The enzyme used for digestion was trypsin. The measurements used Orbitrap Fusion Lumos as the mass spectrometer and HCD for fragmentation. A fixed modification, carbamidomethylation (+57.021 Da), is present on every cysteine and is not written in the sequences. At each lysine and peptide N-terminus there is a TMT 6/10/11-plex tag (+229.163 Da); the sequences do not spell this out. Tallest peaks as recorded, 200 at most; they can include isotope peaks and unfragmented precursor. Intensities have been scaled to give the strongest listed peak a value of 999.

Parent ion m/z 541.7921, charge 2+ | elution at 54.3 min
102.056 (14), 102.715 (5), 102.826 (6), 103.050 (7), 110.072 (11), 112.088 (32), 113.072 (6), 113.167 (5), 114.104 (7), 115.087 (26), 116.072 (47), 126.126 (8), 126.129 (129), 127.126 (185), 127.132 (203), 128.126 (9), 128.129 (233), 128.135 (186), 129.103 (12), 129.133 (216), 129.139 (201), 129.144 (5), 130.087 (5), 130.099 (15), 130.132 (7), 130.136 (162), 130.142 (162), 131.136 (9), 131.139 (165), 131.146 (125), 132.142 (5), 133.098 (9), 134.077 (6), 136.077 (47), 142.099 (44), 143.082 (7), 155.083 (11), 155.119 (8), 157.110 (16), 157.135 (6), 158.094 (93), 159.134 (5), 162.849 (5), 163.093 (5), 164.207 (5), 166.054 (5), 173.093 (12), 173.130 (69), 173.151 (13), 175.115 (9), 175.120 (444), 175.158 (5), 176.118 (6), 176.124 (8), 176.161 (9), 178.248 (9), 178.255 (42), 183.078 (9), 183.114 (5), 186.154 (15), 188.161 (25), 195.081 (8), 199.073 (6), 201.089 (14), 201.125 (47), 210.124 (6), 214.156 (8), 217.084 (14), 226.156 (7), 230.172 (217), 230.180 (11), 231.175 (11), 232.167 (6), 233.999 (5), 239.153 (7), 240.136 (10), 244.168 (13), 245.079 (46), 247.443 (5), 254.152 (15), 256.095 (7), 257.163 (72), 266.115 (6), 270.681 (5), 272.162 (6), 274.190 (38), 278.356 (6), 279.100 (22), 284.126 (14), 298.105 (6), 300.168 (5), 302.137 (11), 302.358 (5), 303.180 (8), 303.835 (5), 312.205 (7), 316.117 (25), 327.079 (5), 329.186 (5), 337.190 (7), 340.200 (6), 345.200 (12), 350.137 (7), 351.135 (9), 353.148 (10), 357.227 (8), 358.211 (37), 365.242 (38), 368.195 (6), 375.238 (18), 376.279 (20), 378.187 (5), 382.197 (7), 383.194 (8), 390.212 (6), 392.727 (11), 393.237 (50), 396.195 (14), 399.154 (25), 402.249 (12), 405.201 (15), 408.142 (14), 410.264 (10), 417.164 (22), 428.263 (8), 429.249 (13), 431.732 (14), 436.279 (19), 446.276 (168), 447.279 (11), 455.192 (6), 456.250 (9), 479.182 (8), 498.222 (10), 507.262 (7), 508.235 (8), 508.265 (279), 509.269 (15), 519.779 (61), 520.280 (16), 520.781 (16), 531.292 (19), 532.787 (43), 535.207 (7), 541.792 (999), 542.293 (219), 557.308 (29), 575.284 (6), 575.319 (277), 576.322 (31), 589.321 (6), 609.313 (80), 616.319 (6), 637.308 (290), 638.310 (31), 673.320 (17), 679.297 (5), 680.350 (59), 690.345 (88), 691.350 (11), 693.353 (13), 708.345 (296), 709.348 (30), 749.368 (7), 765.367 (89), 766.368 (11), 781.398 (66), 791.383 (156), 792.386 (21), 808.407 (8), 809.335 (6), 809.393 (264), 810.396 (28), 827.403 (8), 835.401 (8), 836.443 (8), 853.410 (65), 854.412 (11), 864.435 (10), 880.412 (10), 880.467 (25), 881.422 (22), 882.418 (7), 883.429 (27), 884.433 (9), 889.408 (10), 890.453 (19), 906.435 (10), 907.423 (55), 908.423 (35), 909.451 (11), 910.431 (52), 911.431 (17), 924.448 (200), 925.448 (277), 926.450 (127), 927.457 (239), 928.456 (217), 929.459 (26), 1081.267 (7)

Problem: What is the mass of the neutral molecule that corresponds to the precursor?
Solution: Evaluating 2 × (m/z − 1.00728) gives 1081.570 Da.

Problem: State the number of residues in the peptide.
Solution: Peptide length = 7 residues.

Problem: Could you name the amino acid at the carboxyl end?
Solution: R, arginine.

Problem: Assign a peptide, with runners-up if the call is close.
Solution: YDEATVR (confidence 0.99)

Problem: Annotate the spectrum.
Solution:
102.06 → imm(E)
112.09 → imm(R-NH3)
126.13 → reporter
126.13 → reporter
127.13 → reporter
127.13 → reporter
128.13 → reporter
128.13 → reporter
128.14 → reporter
129.13 → reporter
129.14 → reporter
129.14 → reporter
130.13 → reporter
130.14 → reporter
130.14 → reporter
131.14 → reporter
131.14 → reporter
131.15 → reporter
132.14 → reporter M+1
136.08 → imm(Y)
155.08 → int(AT-H2O)
157.11 → y1-H2O
158.09 → y1-NH3
173.09 → int(AT)
173.13 → int(TV-CO)
175.12 → y1
176.12 → y1 M+1
183.08 → int(EA-H2O)
183.11 → int(TV-H2O)
201.09 → int(EA)
201.13 → int(TV)
217.08 → int(DE-CO)
230.17 → whole tag
231.18 → whole tag M+1
245.08 → int(DE)
254.15 → int(ATV-H2O)
257.16 → y2-NH3
272.16 → int(ATV)
274.19 → y2
284.13 → int(EAT-H2O)
298.11 → int(DEA-H2O)
302.14 → int(EAT)
316.12 → int(DEA)
357.23 → y3-H2O
358.21 → y3-NH3
365.24 → a1
375.24 → y3
393.24 → b1
417.16 → int(DEAT)
428.26 → y4-H2O
429.25 → y4-NH3
446.28 → y4
447.28 → y4 M+1
508.27 → b2
509.27 → b2 M+1
532.79 → precursor-H2O²⁺
541.79 → precursor²⁺
542.29 → precursor²⁺ M+1
557.31 → y5-H2O
575.32 → y5
576.32 → y5 M+1
609.31 → a3
637.31 → b3
638.31 → b3 M+1
673.32 → y6-NH3
680.35 → a4
690.35 → y6
691.35 → y6 M+1
708.35 → b4
709.35 → b4 M+1
781.40 → a5
791.38 → b5-H2O
792.39 → b5-H2O M+1
809.39 → b5
810.40 → b5 M+1
890.45 → b6-H2O